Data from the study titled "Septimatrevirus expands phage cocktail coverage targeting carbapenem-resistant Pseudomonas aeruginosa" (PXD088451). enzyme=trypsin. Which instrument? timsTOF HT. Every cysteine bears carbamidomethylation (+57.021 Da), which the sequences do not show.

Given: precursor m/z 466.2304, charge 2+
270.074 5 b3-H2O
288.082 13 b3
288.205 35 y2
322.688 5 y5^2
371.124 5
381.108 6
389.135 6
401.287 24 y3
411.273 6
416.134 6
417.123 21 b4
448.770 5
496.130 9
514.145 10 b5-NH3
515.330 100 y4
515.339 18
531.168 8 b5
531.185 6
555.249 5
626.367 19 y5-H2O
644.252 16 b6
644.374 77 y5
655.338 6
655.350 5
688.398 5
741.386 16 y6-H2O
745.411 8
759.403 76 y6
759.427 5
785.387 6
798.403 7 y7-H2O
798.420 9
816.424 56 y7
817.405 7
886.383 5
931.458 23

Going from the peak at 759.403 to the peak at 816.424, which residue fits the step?
A residue mass of 57.021, that of glycine (G), matches the observed gap of 57.021.

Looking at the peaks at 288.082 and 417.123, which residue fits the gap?
The interval measures 129.041 and matches glutamate (E), residue mass 129.043.

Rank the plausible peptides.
{"N(deam)GDENIIR": "very high, 98%"}

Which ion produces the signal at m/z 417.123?
Peak at m/z 417.123, assigned b4: the first 4 residues (NGDE), charge 1+.

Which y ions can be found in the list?
y2, y3, y4, y5, y6 and y7.

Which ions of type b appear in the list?
b3, b4, b5 and b6.

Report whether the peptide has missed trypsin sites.
No missed cleavages.